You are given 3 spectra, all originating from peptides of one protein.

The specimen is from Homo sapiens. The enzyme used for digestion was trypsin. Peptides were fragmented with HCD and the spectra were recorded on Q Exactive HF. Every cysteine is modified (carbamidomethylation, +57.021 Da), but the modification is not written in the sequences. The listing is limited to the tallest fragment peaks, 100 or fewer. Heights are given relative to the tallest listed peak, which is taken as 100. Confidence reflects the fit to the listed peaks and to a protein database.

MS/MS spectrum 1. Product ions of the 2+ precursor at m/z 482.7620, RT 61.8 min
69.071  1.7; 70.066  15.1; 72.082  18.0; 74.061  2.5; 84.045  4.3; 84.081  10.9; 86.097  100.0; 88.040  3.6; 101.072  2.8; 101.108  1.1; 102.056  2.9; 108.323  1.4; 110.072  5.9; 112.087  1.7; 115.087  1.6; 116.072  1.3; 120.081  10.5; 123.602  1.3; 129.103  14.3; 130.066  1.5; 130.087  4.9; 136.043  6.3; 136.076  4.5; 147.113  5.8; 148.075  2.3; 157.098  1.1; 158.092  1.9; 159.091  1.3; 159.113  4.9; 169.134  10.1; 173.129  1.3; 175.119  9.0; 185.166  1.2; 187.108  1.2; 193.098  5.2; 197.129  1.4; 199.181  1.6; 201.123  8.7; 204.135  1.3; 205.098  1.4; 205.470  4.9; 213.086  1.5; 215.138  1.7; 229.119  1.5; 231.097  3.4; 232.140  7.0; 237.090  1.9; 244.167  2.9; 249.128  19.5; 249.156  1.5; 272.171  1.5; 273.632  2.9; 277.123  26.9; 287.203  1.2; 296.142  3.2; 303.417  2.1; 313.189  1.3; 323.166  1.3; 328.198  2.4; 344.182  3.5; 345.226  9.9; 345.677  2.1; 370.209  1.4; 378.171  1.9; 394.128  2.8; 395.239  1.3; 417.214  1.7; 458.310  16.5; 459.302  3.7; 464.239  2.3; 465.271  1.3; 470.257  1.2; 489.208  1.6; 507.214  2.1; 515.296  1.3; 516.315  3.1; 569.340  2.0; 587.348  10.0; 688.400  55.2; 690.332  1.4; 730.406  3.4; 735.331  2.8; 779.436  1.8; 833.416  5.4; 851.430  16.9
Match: LM[+31.9898]TEILGR - 90%
Peak labels: [(175.119, "y1"), (232.140, "y2"), (345.226, "y3"), (458.310, "y4"), (587.348, "y5"), (688.400, "y6"), (851.430, "y7"), (277.123, "b2"), (378.171, "b3"), (507.214, "b4"), (158.092, "y1-NH3"), (328.198, "y3-NH3"), (569.340, "y5-H2O"), (833.416, "y7-H2O"), (417.214, "y7-H2O^2+"), (489.208, "b4-H2O"), (249.128, "a2"), (213.086, "internal TE-H2O"), (231.097, "internal TE"), (344.182, "internal TEI"), (394.128, "internal M[+31.9898]TE"), (74.061, "immonium T"), (84.045, "immonium E-H2O"), (86.097, "immonium L/I"), (102.056, "immonium E"), (112.087, "immonium R-NH3")]

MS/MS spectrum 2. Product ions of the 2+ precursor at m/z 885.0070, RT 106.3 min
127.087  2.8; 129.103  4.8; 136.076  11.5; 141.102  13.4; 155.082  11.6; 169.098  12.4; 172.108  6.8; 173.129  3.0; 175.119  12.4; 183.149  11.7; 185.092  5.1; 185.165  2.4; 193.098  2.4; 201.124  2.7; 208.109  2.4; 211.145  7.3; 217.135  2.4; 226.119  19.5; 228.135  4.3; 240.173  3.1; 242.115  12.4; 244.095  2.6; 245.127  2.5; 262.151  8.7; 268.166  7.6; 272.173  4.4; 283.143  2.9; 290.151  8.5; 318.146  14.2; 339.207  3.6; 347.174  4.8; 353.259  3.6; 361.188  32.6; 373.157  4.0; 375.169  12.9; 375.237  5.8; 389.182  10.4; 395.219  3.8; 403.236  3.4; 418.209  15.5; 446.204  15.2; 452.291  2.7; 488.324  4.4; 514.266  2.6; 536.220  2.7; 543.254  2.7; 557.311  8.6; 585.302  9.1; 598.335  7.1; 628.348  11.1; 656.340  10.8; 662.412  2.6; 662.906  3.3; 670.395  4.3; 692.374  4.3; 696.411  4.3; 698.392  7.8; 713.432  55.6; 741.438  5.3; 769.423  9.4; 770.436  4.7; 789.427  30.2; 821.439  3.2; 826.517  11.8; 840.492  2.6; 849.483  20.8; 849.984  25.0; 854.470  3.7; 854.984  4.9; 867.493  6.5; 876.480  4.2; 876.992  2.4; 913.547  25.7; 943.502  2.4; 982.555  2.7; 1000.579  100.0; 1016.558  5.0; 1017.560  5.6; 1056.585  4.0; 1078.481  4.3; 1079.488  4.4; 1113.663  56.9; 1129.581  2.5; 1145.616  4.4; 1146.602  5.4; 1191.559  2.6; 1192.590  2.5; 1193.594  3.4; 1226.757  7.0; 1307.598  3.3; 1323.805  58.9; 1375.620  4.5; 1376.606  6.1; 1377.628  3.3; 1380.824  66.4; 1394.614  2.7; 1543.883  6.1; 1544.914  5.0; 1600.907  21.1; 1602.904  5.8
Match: APGYGPIISSLPQLLSR - 99%
Peak labels: [(175.119, "y1"), (262.151, "y2"), (375.237, "y3"), (488.324, "y4"), (713.432, "y6"), (826.517, "y7"), (913.547, "y8"), (1000.579, "y9"), (1113.663, "y10"), (1226.757, "y11"), (1323.805, "y12"), (1380.824, "y13"), (1543.883, "y14"), (1600.907, "y15"), (849.483, "y16^2+"), (169.098, "b2"), (226.119, "b3"), (389.182, "b4"), (446.204, "b5"), (543.254, "b6"), (656.340, "b7"), (769.423, "b8"), (1056.585, "b11"), (245.127, "y2-NH3"), (696.411, "y6-NH3"), (208.109, "b3-H2O"), (141.102, "a2"), (361.188, "a4"), (418.209, "a5"), (628.348, "a7"), (876.480, "parent-NH3^2+"), (127.087, "internal PG-CO"), (155.082, "internal PG"), (173.129, "internal IS-CO"), (183.149, "internal PI-CO"), (201.124, "internal IS"), (211.145, "internal PI"), (268.166, "internal GPI"), (318.146, "internal PGY"), (375.169, "internal PGYG"), (452.291, "internal LPQL"), (585.302, "internal PGYGPI"), (136.076, "immonium Y"), (849.984, "y16^2+ isotope")]

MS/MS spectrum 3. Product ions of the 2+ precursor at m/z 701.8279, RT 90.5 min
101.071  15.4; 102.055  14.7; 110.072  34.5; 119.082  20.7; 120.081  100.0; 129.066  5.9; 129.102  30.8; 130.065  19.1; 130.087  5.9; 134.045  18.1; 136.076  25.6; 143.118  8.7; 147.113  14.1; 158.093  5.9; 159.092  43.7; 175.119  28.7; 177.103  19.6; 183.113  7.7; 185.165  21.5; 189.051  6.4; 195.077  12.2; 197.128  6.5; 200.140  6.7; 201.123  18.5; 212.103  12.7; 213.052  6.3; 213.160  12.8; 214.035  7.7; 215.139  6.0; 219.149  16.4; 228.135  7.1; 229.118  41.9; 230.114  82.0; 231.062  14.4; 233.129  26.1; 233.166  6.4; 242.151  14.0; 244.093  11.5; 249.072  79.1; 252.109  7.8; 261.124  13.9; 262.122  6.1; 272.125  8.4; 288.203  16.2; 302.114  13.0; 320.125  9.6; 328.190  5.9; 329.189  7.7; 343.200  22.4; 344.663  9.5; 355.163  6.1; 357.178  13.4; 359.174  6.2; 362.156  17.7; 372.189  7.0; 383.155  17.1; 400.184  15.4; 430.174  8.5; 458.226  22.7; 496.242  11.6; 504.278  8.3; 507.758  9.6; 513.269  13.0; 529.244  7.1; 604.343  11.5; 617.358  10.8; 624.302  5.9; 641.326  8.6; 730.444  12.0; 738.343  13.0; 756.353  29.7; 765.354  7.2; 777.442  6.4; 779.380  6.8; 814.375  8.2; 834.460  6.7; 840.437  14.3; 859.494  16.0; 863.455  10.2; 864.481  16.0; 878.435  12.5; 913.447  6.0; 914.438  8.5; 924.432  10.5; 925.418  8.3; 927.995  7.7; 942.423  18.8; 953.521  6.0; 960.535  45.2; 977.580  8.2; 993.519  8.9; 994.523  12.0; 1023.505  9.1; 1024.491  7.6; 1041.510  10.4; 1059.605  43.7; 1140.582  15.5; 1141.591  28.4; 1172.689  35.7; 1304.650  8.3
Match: QDGVLQDWVIDD - 99%
Peak labels: [(134.045, "y1"), (249.072, "y2"), (362.156, "y3"), (244.093, "b2"), (400.184, "b4"), (513.269, "b5"), (641.326, "b6"), (756.353, "b7"), (1041.510, "b9"), (231.062, "y2-H2O"), (383.155, "b4-NH3"), (496.242, "b5-NH3"), (624.302, "b6-NH3"), (738.343, "b7-H2O"), (101.071, "a1"), (372.189, "a4"), (272.125, "internal DGV"), (328.190, "internal VID"), (357.178, "internal LQD"), (430.174, "internal QDW"), (529.244, "internal QDWV"), (159.092, "immonium W")]

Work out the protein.
Cleavage and polyadenylation specificity factor subunit 5 (NUDT21, O43809).

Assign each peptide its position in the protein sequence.
LMTEILGR (124-131), QDGVLQDWVIDD (132-143), APGYGPIISSLPQLLSR (205-221).

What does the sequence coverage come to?
37 of 227 residues (16%).